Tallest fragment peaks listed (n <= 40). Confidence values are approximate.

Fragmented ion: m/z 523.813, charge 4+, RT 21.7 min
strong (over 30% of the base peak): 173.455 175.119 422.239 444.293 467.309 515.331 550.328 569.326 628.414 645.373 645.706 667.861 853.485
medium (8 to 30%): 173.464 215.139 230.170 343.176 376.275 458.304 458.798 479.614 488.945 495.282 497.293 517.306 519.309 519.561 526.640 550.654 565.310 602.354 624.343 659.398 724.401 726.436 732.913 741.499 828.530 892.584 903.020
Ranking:
- (tmt)-K(tmt)YQDRDSLIAGVIR (prob. 99%)
Mods: a TMT 6/10/11-plex tag on the N-terminus and a TMT 6/10/11-plex tag on K1; Formula: C87[13C]8H160N24[15N]2O26; Calculated monoisotopic mass: 2091.2206 Da; Cleavages seen: 9 of 13; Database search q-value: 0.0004; Protein match: TBC1 domain family member 17 (TBC1D17, Q9HA65); Position in protein: 23-36; Taxon: Homo sapiens; Observed mass: 2091.223 Da; Order not fixed by the main ion series: K1-D4, R5-D6
Fragment assignments:
| m/z | ion |
|---|---|
| 175.119 | y1 |
| 230.170 | intact tag |
| 422.239 | b6 3+ |
| 444.293 | y4 |
| 488.945 | b8 3+ |
| 497.293 | b4 2+ |
| 515.331 | y5 |
| 519.309 | prec-H2O 4+ |
| 519.561 | prec-NH3 4+ |
| 526.640 | b9 3+ |
| 550.328 | y10 2+ |
| 569.326 | b11 3+ |
| 602.354 | b12 3+ |
| 624.343 | b6-NH3 2+ |
| 628.414 | y6 |
| 667.861 | b7-NH3 2+ |
| 724.401 | b8-NH3 2+ |
| 732.913 | b8 2+ |
| 741.499 | y7 |
| 828.530 | y8 |
| 853.485 | b11 2+ |
| 903.020 | b12 2+ |

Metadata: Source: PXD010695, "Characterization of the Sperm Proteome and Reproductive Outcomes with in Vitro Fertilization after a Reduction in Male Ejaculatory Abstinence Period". The sample was obtained from Homo sapiens. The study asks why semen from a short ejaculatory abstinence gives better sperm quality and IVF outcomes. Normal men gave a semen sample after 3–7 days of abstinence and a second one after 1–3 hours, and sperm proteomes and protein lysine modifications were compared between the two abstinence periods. Recorded for this sample: material: sperm from semen; clinical group: normal. The proteins were cleaved with trypsin. MS/MS on Orbitrap Fusion, fragmentation by HCD.